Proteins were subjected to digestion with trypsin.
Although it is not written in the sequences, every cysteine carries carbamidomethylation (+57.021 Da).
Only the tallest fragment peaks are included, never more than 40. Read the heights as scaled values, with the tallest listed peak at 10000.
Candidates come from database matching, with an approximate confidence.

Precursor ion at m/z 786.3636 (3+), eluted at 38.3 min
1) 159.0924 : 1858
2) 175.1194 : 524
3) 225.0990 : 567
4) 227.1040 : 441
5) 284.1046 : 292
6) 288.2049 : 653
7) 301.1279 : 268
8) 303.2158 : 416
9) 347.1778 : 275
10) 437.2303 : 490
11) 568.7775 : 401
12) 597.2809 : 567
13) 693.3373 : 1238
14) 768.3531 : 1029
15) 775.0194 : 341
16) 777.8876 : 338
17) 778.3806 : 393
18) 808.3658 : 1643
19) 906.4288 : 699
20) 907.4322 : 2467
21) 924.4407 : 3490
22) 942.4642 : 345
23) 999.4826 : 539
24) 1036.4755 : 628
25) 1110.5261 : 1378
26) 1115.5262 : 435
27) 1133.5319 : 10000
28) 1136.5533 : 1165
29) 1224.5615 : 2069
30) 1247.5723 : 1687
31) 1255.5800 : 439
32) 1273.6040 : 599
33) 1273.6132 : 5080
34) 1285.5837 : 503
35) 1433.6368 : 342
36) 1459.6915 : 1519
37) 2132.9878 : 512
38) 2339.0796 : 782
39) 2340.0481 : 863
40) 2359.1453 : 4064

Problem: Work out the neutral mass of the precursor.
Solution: From (m/z − 1.00728) × 3 we get 2356.069 Da.

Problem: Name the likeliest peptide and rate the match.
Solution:
- HSVCINGK(fo)WNPEVDCTEKR (highly likely)

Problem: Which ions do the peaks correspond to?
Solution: 1133.5319 = y9 | 924.4407 = b8 | 907.4322 = y7 | 1224.5615 = b10 | 159.0924 = imm(W) | 1247.5723 = y10 | 808.3658 = y6 | 1110.5261 = b9 | 693.3373 = y5 | 768.3531 = b7 | 906.4288 = b8-H2O | 1036.4755 = y8 | 597.2809 = b5 | 225.0990 = b2 | 175.1194 = y1 | 2132.9878 = y17 | 227.1040 = internal PE | 1115.5262 = y9-H2O | 303.2158 = y2 | 1433.6368 = y11 | 347.1778 = y5++ | 301.1279 = internal WN

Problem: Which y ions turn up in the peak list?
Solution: y1, y2, y5, y6, y7, y8, y9, y10, y11 and y17.

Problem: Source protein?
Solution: Complement factor H-related protein 5 (CFHR5, Q9BXR6), residues 367 to 385.